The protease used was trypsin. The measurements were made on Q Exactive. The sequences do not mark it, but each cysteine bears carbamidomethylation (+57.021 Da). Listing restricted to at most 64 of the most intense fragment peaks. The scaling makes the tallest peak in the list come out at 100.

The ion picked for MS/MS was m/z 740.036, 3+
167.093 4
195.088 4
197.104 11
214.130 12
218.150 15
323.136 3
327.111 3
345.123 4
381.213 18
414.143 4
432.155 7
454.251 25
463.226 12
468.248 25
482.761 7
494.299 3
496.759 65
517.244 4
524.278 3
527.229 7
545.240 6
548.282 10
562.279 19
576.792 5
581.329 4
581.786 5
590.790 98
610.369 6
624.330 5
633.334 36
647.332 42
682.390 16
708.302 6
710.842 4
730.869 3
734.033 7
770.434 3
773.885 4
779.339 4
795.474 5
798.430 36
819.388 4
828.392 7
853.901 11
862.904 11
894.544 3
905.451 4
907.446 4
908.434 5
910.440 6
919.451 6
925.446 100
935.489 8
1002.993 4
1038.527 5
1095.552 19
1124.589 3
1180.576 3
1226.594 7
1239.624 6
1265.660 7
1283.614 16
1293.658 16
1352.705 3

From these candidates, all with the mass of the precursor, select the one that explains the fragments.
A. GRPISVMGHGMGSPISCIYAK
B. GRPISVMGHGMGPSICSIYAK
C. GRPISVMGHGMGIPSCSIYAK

C, that is, GRPISVMGHGMGIPSCSIYAK. Matches among the b and y ions: 21 for A, 23 for B and 28 for C.

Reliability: very high
Fragment matches: 167.09: int. GH-28; 195.09: int. GH; 197.10: b2-17; 214.13: b2; 218.15: y2; 327.11: int. PSC-18; 345.12: int. PSC; 381.21: y3; 432.16: int. PSCS; 463.23: y8(2+); 468.25: b9(2+); 494.30: y4; 496.76: b10(2+); 545.24: int. PSCSI; 548.28: y10(2+); 562.28: b11(2+); 581.33: y5; 581.79: b12-18(2+); 590.79: b12(2+); 610.37: b6; 647.33: b13(2+); 708.30: int. PSCSIY; 710.84: y13(2+); 734.03: precursor-18(3+); 770.43: a8; 798.43: b8; 819.39: b16(2+); 828.39: y7; 853.90: b17-18(2+); 862.90: b17(2+); 910.44: b18-18(2+); 919.45: b18(2+); 925.45: y8; 935.49: b9; 1002.99: y19(2+); 1038.53: y9; 1095.55: y10; 1180.58: b12; 1226.59: y11; 1265.66: a13; 1283.61: y12; 1293.66: b13